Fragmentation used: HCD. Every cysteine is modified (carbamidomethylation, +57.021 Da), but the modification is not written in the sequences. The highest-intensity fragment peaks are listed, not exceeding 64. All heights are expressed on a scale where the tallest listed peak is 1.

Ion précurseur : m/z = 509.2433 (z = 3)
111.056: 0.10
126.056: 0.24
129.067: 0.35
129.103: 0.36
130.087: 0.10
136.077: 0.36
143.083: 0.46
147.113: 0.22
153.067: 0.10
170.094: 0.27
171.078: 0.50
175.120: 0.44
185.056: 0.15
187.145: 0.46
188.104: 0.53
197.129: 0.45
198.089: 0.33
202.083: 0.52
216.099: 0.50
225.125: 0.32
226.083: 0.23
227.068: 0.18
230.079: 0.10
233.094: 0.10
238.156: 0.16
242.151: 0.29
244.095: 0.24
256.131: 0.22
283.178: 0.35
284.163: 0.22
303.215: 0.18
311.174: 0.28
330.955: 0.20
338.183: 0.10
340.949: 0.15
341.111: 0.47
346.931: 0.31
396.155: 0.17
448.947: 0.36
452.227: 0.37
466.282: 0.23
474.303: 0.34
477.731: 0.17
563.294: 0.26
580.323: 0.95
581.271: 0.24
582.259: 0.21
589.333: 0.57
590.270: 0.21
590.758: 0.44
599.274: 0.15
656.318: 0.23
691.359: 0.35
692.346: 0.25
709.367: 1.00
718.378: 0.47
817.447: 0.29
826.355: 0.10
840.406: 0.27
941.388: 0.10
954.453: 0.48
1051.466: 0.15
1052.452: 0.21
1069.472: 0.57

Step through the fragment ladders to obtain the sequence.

The 3+ precursor at m/z 509.2433 corresponds to a neutral mass of 1524.708 Da.

From a start of water plus a proton (19.018), the y ions read from the C-terminal end:
y1 147.113: +128.095 = K
y2 303.215: +156.102 = R
y3 466.282: +163.067 = Y
y4 580.323: +114.041 = N
y5 709.367: +129.044 = E
y6 840.406: +131.039 = M
y7 954.453: +114.047 = N
y8 1069.472: +115.019 = D
From the last y ion to the intact peptide (MH+): 456.24 = a gap, not read here

From these steps alone: <gap 456.24>DNMENYRK.

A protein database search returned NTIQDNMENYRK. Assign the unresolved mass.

456.24 Da is NTIQ, whose residues add up to 456.233.
Peptide mass: 1524.699 Da (calculated).

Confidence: 0.99
Peaks accounted for: y1 at 147.11, y2 at 303.22, y3 at 466.28, y4 at 580.32, y5 at 709.37, y6 at 840.41, y7 at 954.45, y7 2+ at 477.73, y8 at 1069.47, y9 2+ at 599.27, b2 at 216.10, y1-H2O at 129.10, y1-NH3 at 130.09, y4-NH3 at 563.29, y5-H2O at 691.36, y5-NH3 at 692.35, y8-H2O at 1051.47, y8-NH3 at 1052.45, y9-H2O 2+ at 590.27, y9-NH3 2+ at 590.76, b2-H2O at 198.09, b3-H2O at 311.17, a2 at 188.10, int DN-CO at 202.08, int DN at 230.08, int IQ at 242.15, int QD at 244.10, imm(Y) at 136.08